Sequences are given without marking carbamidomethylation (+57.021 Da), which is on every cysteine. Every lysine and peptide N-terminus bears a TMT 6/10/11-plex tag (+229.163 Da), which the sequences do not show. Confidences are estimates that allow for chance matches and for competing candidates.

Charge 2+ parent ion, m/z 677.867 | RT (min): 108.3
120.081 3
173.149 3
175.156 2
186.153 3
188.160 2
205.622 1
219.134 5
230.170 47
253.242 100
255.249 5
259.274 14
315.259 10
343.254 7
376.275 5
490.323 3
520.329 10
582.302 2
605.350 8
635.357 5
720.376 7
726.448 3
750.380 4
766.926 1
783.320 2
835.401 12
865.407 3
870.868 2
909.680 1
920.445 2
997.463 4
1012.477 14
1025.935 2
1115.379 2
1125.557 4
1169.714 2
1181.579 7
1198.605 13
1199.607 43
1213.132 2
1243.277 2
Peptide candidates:
1. IFDDDGSK - 0.99
Modified residues: only the fixed ones
Chemical formula: C54[13C]8H97N11[15N]2O20
Monoisotopic mass: 1353.7182 Da
Cleavages seen: 6 of 7
From protein: EF-hand domain-containing protein (MGAL_10B008803, A0A8B6BK90)
Location: 50-57
Taxon: Mytilus galloprovincialis
Precursor neutral mass: 1353.719 Da
Residues the ladder does not order: G6-S7
Identified fragments: Imm-F = 120.081, tag ion = 230.170, a1 = 315.259, b1 = 343.254, y1 = 376.275, b2 = 490.323, y3 = 520.329, b3 = 605.350, y4 = 635.357, b4 = 720.376, y5 = 750.380, b5 = 835.401, y6 = 865.407, y7 = 1012.477

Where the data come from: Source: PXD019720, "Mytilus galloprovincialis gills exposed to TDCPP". Taxonomy: Mytilus galloprovincialis. The sample: run type: fraction series; material: gills; mixed conditions: control, solvent control (acetone) and TDCPP 10 µg/L at 7 and 28 days; extract: high pH reversed-phase peptide fraction; fraction: fraction 3. Enzyme: trypsin. The instrument was LTQ Orbitrap Elite.